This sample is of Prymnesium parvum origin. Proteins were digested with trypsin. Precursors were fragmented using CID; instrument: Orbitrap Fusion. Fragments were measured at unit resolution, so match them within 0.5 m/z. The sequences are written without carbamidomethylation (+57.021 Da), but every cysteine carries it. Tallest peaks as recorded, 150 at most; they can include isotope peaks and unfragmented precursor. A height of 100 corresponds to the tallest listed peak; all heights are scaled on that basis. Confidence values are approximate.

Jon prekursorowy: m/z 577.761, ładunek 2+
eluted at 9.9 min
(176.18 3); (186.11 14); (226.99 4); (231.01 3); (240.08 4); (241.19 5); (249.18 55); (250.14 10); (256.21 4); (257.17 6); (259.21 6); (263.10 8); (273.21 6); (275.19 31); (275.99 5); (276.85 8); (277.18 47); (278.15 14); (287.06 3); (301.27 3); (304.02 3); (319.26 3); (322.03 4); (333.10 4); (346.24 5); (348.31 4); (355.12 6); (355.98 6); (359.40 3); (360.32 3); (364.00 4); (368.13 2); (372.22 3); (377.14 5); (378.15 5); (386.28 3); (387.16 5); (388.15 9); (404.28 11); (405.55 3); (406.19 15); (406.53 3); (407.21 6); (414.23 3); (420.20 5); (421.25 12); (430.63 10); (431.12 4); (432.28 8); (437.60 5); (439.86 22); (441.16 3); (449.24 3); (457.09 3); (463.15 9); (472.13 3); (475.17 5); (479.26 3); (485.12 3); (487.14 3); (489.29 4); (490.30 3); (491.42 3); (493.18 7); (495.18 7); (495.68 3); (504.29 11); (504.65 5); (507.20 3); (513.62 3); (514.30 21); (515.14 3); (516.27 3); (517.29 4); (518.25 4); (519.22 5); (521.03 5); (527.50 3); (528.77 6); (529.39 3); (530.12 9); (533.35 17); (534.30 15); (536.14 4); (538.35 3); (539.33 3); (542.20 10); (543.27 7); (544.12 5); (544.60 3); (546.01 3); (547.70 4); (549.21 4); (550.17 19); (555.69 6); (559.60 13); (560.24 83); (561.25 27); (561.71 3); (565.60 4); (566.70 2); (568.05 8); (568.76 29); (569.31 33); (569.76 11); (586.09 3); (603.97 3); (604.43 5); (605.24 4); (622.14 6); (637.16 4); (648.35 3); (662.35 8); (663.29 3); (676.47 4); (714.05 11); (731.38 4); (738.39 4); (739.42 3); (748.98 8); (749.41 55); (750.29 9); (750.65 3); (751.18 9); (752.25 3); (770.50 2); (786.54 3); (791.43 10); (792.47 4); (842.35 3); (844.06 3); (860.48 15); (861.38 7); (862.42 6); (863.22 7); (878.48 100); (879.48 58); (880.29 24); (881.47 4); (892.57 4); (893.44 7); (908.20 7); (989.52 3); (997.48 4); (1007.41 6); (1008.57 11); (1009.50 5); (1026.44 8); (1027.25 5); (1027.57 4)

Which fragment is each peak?
m/z 275.19: y2 +KK
m/z 404.28: y3 +E
m/z 533.35: y4 +E
m/z 662.35: y5 +E
m/z 749.41: y6 +S
m/z 878.48: y7 +E
m/z 439.86: y7++
m/z 504.29: y8++ +E
m/z 277.18: b2 +FE
m/z 406.19: b3 +E
m/z 493.18: b4 +S
m/z 751.18: b6 +EE
m/z 1008.57: b8 +EK
m/z 386.28: y3-H2O
m/z 731.38: y6-H2O
m/z 860.48: y7-H2O
m/z 989.52: y8-H2O
m/z 388.15: b3-H2O
m/z 249.18: a2
m/z 568.76: precursor-H2O++
m/z 663.29: y5 isotope
m/z 750.29: y6 isotope
m/z 752.25: b6 isotope
m/z 879.48: y7 isotope
m/z 1009.50: b8 isotope

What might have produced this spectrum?
FEESEEEKK - 0.99